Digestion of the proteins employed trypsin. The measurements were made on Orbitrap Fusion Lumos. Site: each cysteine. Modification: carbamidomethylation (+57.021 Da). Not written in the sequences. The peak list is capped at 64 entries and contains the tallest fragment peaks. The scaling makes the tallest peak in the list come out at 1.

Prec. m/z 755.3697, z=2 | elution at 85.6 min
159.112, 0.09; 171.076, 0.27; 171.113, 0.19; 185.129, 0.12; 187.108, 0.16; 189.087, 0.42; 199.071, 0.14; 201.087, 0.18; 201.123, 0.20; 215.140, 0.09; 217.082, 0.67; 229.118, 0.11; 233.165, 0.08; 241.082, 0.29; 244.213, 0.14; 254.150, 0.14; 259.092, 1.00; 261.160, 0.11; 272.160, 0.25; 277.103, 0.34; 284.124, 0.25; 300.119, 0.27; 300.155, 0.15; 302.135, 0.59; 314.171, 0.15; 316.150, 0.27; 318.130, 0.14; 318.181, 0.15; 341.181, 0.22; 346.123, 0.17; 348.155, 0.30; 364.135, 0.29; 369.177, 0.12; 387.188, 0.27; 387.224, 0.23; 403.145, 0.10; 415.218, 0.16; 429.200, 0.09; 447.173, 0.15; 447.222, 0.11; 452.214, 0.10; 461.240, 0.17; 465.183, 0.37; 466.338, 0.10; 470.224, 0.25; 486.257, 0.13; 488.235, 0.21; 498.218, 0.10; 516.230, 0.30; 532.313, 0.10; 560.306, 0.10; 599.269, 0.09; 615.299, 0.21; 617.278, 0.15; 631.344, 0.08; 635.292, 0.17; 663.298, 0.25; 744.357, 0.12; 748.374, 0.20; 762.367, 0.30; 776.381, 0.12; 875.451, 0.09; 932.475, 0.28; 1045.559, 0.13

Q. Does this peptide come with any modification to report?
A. Nope.

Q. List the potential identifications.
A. VSDIAEFIGLTSEE - confident, 99%

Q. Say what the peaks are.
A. {"259.092": "y2-H2O", "217.082": "int SE", "302.135": "b3", "189.087": "int TS", "465.183": "y4", "277.103": "y2", "762.367": "b7", "348.155": "int AEF", "364.135": "y3", "932.475": "b9", "387.188": "int SDIA", "300.119": "int TSE-H2O", "171.076": "int TS-H2O", "316.150": "int SDI", "284.124": "b3-H2O", "272.160": "int GLT", "387.224": "a4", "615.299": "b6", "201.123": "int DI-CO", "748.374": "y7", "171.113": "int IG", "201.087": "int AE", "635.292": "y6", "346.123": "y3-H2O", "461.240": "int IAEF", "187.108": "b2", "415.218": "b4", "300.155": "int DIA", "447.173": "y4-H2O", "617.278": "y6-H2O", "314.171": "int IAE", "318.181": "int FIG", "254.150": "int GLT-H2O", "318.130": "int TSE", "199.071": "int SE-H2O", "1045.559": "b10", "486.257": "b5", "185.129": "int IA", "744.357": "b7-H2O", "261.160": "int FI", "229.118": "int DI", "447.222": "int EFIG", "429.200": "int DIAE", "159.112": "a2", "875.451": "b8", "215.140": "int LT", "233.165": "int FI-CO"}